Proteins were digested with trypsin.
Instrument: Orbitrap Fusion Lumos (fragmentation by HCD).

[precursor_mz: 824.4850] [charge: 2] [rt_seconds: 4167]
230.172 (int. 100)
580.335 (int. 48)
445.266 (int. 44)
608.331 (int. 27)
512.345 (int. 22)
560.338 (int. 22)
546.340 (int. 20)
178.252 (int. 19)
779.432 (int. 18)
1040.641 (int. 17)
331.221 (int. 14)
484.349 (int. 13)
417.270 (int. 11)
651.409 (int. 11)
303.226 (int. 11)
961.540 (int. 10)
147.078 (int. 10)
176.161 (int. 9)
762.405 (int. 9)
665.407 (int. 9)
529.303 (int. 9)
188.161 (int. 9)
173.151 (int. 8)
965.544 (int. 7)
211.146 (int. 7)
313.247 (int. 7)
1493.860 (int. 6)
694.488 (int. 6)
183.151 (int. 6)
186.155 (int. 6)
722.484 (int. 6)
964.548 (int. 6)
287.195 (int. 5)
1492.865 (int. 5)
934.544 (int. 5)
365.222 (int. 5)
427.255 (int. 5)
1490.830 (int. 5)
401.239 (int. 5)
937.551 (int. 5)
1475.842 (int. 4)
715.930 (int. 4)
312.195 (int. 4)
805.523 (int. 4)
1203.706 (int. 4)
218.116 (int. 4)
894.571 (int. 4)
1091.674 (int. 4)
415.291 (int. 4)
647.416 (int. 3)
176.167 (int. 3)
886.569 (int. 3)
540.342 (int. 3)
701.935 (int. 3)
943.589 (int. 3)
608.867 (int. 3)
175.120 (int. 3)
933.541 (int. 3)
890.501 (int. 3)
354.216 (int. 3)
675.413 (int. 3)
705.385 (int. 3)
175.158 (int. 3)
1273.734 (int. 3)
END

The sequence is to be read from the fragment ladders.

The precursor ion at m/z 824.4850 carries charge 2+, so its neutral mass is 1646.955 Da.

The y ions, taken from the C-terminus, build up from water plus a proton (19.018):
y1 147.078: +128.060 = Q
y2 218.116: +71.038 = A
y? 529.303: +311.187 = a gap of unknown composition
y? 886.569: +357.266 = K(+229.16)
y? 943.589: +57.020 = G
y? 1040.641: +97.052 = P
y? 1203.706: +163.065 = Y
MH+ minus the last y ion: 444.26 = maybe N + T, or Q + S, after taking off the terminal +229.16; order not shown

b ladder as read from the N-terminus, with a proton (1.007) as the base:
b1 331.221: +330.214 = T with the terminal +229.16
b2 445.266: +114.045 = N
b3 608.331: +163.065 = Y
b4 705.385: +97.054 = P
b5 762.405: +57.020 = G

That gives [+229.1629]-TNYPGK[+229.1629]<311.187>AQ; these steps do not settle the rest.

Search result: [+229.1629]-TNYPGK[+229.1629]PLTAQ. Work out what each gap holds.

- PLT: calculated 311.185, observed 311.187
Peptide mass: 1646.940 Da (calculated).

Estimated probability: 99%
Peak labels:
* 147.078 = y1
* 183.151 = internal PL-CO
* 211.146 = internal PL
* 218.116 = y2
* 230.172 = tag ion
* 303.226 = a1
* 312.195 = internal PLT
* 331.221 = b1
* 415.291 = internal GK[+229.1629]
* 417.270 = a2
* 427.255 = b2-H2O
* 445.266 = b2
* 512.345 = internal PGK[+229.1629]
* 529.303 = y5
* 560.338 = b6^2+
* 580.335 = a3
* 608.331 = b3
* 608.867 = b7^2+
* 665.407 = b8^2+
* 675.413 = internal YPGK[+229.1629]
* 705.385 = b4
* 715.930 = b9^2+
* 722.484 = internal PGK[+229.1629]PL
* 762.405 = b5
* 886.569 = y6
* 943.589 = y7
* 1040.641 = y8
* 1203.706 = y9